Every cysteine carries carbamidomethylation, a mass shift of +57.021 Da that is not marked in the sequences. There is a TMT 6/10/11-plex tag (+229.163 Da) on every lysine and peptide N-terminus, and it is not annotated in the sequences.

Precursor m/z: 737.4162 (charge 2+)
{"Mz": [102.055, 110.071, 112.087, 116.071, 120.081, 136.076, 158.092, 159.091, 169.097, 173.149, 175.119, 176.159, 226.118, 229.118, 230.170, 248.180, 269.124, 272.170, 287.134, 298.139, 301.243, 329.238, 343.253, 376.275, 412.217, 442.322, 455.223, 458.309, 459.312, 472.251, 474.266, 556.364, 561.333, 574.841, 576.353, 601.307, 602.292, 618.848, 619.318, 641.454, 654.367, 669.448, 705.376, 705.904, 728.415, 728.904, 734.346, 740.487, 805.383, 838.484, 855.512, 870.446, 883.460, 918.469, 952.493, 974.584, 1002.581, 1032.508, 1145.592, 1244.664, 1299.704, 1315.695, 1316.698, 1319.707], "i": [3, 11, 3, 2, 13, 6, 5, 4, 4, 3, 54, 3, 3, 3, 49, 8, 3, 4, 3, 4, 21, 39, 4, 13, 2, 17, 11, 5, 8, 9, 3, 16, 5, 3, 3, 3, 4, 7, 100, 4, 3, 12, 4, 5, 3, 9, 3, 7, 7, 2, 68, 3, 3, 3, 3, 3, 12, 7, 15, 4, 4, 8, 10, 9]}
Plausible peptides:
1. VLNIADFPAER | 0.99
Mods: only the fixed ones
Error: -0.8 ppm
Matched intensity: 77%
Cleavages seen: 8 of 10
Protein match: Class II fructose-bisphosphate aldolase (DQK91_13080, A0A6P1ZFB1)
Location: 50-60
Species: Oceanidesulfovibrio marinus
Cleavage: one end was not made by the enzyme
Stretches of unproven order: P8-E10
Fragment ions: 102.06 [imm E]; 112.09 [imm R-NH3]; 120.08 [imm F]; 158.09 [y1-NH3]; 169.10 [internal PA]; 175.12 [y1]; 230.17 [whole tag]; 287.13 [y2-NH3]; 298.14 [internal PAE]; 301.24 [a1]; 329.24 [b1]; 442.32 [b2]; 455.22 [y4-NH3]; 472.25 [y4]; 556.36 [b3]; 601.31 [y5-H2O]; 602.29 [y5-NH3]; 619.32 [y5]; 641.45 [a4]; 669.45 [b4]; 728.42 [precursor-H2O^2]; 728.90 [precursor-NH3^2]; 734.35 [y6]; 740.49 [b5]; 805.38 [y7]; 838.48 [b6-NH3]; 855.51 [b6]; 918.47 [y8]; 974.58 [a7]; 1002.58 [b7]; 1032.51 [y9]; 1145.59 [y10]; 1299.70 [b10]

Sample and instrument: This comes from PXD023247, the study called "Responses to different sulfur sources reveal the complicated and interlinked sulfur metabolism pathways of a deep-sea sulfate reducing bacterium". Taxon: Oceanidesulfovibrio marinus. Digestion of the proteins employed trypsin. Instrument: Q Exactive Plus; fragmentation: HCD.